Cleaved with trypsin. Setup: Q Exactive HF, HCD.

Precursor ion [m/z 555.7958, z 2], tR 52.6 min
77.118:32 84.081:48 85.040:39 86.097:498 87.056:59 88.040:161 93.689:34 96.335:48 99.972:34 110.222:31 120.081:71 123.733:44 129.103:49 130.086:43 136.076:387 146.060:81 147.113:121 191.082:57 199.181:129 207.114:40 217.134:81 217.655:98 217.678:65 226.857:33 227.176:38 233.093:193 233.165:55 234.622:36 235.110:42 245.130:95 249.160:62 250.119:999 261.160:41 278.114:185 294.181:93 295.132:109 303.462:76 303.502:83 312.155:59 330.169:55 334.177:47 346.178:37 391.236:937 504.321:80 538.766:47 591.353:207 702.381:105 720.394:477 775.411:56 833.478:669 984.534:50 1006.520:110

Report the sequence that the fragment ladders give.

The neutral mass is 1109.577 Da for the 2+ precursor at m/z 555.7958.

y ions, from the C-terminus, starting at water plus a proton (19.018):
y1 147.113: +128.095 = K
y2 294.181: +147.068 = F
y3 391.236: +97.055 = P
y4 504.321: +113.085 = L/I
y5 591.353: +87.032 = S
y6 720.394: +129.041 = E
y7 833.478: +113.084 = L/I
MH+ - last y ion: 277.11 = a gap that fits N + Y (order open)

Putting the steps together: <gap 277.11>LESLPFK. This is not a full sequence. Each L may be isoleucine.

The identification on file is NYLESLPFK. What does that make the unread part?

NY weighs 277.106, for the gap of 277.11.
Its calculated mass is 1109.576 Da, and the precursor gives 1109.577.

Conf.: 0.99
Labelled peaks: 250.119 -> a2 | 391.236 -> y3 | 833.478 -> y7 | 86.097 -> immonium L/I | 720.394 -> y6 | 136.076 -> immonium Y | 591.353 -> y5 | 278.114 -> b2 | 147.113 -> y1 | 702.381 -> y6-H2O | 245.130 -> PF internal | 294.181 -> y2 | 217.134 -> PF-CO internal | 504.321 -> y4 | 120.081 -> immonium F | 312.155 -> LES-H2O internal | 87.056 -> a1 | 330.169 -> LES internal | 129.103 -> y1-H2O | 84.081 -> immonium K-NH3 | 130.086 -> y1-NH3